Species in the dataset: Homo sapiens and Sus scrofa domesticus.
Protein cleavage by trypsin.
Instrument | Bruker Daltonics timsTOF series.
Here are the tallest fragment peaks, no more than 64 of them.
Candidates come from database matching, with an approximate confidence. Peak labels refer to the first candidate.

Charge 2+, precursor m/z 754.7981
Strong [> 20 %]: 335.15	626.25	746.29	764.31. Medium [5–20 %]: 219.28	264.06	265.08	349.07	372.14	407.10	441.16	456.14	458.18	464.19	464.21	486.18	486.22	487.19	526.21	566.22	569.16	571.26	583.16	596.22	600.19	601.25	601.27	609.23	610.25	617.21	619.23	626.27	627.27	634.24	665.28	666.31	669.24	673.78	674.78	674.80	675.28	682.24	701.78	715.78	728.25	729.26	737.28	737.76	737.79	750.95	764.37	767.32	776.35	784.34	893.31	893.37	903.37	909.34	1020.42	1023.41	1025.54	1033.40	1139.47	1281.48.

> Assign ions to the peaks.
335.15: y_2 +C(+57.02)R
464.19: y_3 +E
601.25: y_4 +H
764.31: y_5 +Y
1023.41: y_7 +MQ
626.25: y_9^2 +NN
674.78: y_10^2 +P
372.14: b_3 +C(+57.02)PN
486.18: b_4 +N
617.21: b_5 +M
600.19: b_5-NH3
728.25: b_6-NH3
458.18: a_4
746.29: precursor-NH3^2
675.28: y_10^2 iso1

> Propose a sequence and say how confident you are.
C(+57.02)PNNMQYHEC(+57.02)R (confidence 99%)